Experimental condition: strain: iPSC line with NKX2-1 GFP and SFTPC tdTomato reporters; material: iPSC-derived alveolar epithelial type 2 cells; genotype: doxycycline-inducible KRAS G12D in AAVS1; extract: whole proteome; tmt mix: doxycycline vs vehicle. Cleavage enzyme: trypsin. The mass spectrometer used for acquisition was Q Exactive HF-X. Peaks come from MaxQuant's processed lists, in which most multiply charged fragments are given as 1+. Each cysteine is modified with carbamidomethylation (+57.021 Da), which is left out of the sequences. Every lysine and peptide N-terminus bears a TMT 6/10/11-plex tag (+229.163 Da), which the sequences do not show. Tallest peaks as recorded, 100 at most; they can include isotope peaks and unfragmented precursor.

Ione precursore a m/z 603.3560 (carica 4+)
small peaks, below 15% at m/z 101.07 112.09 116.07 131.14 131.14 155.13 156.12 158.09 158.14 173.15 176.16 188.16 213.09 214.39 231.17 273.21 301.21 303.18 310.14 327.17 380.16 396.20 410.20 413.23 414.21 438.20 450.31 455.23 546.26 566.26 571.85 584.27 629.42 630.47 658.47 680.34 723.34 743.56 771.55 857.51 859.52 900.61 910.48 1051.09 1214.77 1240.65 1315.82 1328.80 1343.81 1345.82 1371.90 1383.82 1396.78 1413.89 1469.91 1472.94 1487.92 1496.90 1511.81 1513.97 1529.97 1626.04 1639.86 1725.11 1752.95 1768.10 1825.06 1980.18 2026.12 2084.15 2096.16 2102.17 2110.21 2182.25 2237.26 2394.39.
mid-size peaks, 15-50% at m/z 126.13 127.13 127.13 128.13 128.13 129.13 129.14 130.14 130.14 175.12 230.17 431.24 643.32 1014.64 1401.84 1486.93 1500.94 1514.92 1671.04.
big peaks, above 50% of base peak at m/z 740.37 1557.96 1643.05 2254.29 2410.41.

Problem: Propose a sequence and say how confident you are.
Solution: AKIQDKEGIPPDQQR, almost certain

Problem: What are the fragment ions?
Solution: y1 = 175.12 | y2 = 303.18 | y3 = 431.24 | y4 = 546.26 | y5 = 643.32 | y6 = 740.37 | y8 = 910.48 | y10 = 1396.78 | y11 = 1511.81 | y12 = 1639.86 | y13 = 1752.95 | y14 = 2110.21 | b1 = 301.21 | b2 = 658.47 | b3 = 771.55 | b4++ = 450.31 | b5 = 1014.64 | b6 = 1371.90 | b7 = 1500.94 | b8 = 1557.96 | b9 = 1671.04 | b10 = 1768.10 | b12 = 1980.18 | y1-NH3 = 158.09 | y3-H2O = 413.23 | y3-NH3 = 414.21 | y6-NH3 = 723.34 | a1 = 273.21 | a2 = 630.47 | a3 = 743.56 | a7 = 1472.94 | a8 = 1529.97 | a9 = 1643.05 | p = 2410.41 | internal PD = 213.09 | internal PPD = 310.14 | internal PPDQ = 438.20 | internal PPDQQ = 566.26 | Q immonium = 101.07 | R-NH3 immonium = 112.09 | cleaved tag = 230.17 | tag reporter = 126.13 | tag reporter = 127.13 | tag reporter = 127.13 | tag reporter = 128.13 | tag reporter = 128.13 | tag reporter = 129.13 | tag reporter = 129.14 | tag reporter = 130.14 | tag reporter = 130.14 | tag reporter = 131.14 | tag reporter = 131.14 | cleaved tag isotope = 231.17

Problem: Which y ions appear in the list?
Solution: y1, y2, y3, y4, y5, y6, y8, y10, y11, y12, y13 and y14.